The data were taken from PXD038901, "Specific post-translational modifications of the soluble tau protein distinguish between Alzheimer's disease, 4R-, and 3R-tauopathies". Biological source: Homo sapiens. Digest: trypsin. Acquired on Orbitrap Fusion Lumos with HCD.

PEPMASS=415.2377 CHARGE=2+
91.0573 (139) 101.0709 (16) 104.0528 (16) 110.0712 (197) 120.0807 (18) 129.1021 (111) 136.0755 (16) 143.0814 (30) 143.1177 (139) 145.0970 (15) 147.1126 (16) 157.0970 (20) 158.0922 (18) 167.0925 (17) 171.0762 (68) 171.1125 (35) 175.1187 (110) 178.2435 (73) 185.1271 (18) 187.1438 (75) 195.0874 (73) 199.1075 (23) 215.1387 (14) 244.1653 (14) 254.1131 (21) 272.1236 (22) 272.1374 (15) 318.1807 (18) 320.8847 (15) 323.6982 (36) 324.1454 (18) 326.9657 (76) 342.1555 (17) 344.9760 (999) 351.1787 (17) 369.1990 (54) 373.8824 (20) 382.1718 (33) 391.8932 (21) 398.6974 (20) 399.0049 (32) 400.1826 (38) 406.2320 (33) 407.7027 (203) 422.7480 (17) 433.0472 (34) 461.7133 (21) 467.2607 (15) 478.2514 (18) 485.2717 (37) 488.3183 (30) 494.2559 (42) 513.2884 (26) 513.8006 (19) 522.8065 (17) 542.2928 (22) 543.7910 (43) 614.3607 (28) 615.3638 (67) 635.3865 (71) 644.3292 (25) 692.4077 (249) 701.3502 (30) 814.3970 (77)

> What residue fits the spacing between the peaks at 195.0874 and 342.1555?
Delta = 147.0681; match: phenylalanine (F) (residue mass 147.0684).

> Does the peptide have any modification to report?
No, none.

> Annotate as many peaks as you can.
| m/z | ion |
|---|---|
| 110.0712 | immonium H |
| 120.0807 | immonium F |
| 158.0922 | y1-NH3 |
| 167.0925 | a2 |
| 175.1187 | y1 |
| 195.0874 | b2 |
| 318.1807 | internal GFL |
| 324.1454 | b3-H2O |
| 342.1555 | b3 |
| 406.2320 | prec-H2O(2+) |
| 488.3183 | y4 |
| 635.3865 | y5 |
| 692.4077 | y6 |

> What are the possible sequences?
HGFLVTR (prob. 90%)

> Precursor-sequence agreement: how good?
The expected m/z is 415.2376, making the error +0.3 ppm.

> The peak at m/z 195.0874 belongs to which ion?
That peak, m/z 195.0874, is b2: the first 2 residues (HG), charge 1+.